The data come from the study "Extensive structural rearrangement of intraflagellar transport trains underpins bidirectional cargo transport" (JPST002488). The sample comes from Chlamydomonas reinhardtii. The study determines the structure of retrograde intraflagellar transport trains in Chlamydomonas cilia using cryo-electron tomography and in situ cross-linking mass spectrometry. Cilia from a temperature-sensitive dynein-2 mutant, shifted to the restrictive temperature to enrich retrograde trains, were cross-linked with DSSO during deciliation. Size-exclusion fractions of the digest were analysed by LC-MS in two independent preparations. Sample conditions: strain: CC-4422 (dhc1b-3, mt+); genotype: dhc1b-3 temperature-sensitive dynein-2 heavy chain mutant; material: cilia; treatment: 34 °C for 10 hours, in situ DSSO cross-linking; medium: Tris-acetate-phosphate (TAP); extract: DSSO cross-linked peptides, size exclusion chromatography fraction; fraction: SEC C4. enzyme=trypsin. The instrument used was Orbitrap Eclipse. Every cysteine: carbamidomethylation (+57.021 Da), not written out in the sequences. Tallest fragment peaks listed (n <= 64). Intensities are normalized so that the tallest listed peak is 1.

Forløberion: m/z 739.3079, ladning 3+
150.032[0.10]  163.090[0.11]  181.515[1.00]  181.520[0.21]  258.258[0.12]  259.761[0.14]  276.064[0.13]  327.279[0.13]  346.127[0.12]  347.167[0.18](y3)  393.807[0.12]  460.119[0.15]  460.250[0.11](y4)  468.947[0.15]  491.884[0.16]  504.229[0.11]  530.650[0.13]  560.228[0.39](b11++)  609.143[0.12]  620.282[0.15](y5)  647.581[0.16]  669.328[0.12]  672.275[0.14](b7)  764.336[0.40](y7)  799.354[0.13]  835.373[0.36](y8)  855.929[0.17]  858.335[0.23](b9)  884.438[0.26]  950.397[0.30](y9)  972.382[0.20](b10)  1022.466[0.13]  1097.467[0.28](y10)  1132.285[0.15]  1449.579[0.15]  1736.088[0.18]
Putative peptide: HAFDGSGADNFFDAGSCIDGR (99%)
Modifications: only the fixed ones
Monoisotopic mass: 2214.9025 Da
Error: -0.3 ppm
Bond coverage: 10 of 20
Protein: Non-canonical E2 ubiquitin-conjugating enzyme C-terminal domain-containing protein (CHLRE_06g278154v5, A8J940)
Location: 604-624
Precursor neutral mass: 2214.902 Da